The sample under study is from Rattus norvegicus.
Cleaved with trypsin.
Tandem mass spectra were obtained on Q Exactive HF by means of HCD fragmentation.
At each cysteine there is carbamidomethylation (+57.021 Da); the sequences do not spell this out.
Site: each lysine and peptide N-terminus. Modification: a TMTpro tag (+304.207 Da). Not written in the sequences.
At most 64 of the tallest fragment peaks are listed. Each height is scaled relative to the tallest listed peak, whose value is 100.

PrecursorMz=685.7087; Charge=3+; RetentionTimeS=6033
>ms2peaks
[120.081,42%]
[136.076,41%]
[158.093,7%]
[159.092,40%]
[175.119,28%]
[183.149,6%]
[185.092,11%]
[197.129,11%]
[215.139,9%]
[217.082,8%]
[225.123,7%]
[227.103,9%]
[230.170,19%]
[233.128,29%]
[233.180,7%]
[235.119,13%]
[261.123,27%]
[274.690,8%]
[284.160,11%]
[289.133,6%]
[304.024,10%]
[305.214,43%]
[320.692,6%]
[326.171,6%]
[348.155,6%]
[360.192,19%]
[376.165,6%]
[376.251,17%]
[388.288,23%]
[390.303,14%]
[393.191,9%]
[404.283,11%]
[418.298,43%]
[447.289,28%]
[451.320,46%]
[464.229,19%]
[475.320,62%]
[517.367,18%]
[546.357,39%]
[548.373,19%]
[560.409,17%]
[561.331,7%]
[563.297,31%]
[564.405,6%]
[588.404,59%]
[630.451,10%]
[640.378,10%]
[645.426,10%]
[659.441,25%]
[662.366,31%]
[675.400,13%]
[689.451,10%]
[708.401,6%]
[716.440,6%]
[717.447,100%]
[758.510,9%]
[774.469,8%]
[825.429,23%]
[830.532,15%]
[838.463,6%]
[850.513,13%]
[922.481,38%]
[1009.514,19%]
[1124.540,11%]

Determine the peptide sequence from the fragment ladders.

Precursor record: m/z 685.7087 | charge 3+ | neutral mass 2054.104 Da.

Take water plus a proton (19.018) as the start and read the y series from the C-terminus:
y1 175.119: +156.101 = R
y3 393.191: +218.072 = a gap consistent with A + M(+15.99), or M + S
y4 464.229: +71.038 = A
y5 563.297: +99.068 = V
y6 662.366: +99.069 = V
y7 825.429: +163.063 = Y
y8 922.481: +97.052 = P
y9 1009.514: +87.033 = S
y10 1124.540: +115.026 = D
MH+ exceeds the last y ion by 930.57, corresponding to residues left unassigned

Take a proton (1.007) as the start and read the b series from the N-terminus:
b1 418.298: +417.291 = L/I with the terminal +304.21
b2 475.320: +57.022 = G
b3 588.404: +113.084 = L/I
b4 717.447: +129.043 = E
b5 830.532: +113.085 = L/I

Across the two ladders, b 830.532 to the complement of y 1124.540: 101.05 = T

These steps get as far as LGLELTDSPYVVA[218.072]R, leaving the gaps open. I and L are not distinguished.

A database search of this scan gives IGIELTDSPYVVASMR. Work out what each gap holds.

SM accounts for the 218.072 gap (calc. 218.073).
The peptide's calculated mass is 2054.104 Da.

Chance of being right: 99%
Explained peaks: b4 = 717.447; b2 = 475.320; b3 = 588.404; tag ion = 305.214; b1 = 418.298; imm Y = 136.076; y8 = 922.481; y5 = 563.297; y6 = 662.366; PY-CO internal = 233.128; y1 = 175.119; PY internal = 261.123; y7 = 825.429; y4 = 464.229; PYV internal = 360.192; y9 = 1009.514; a3 = 560.409; b5 = 830.532; a1 = 390.303; y10 = 1124.540; SP internal = 185.092; LT-H2O internal = 197.129; a4 = 689.451; y3 = 393.191; LT internal = 215.139; TD internal = 217.082; y1-NH3 = 158.093; y3-NH3 = 376.165; SPY internal = 348.155; y2-NH3 = 289.133
Further peaks fit a co-eluting peptide: VLIQVGYEPLPPTIGR (3+, m/z 686.07): b2 = 517.367; b3 = 630.451; y6 = 640.378; b4 = 758.510; y8 = 850.513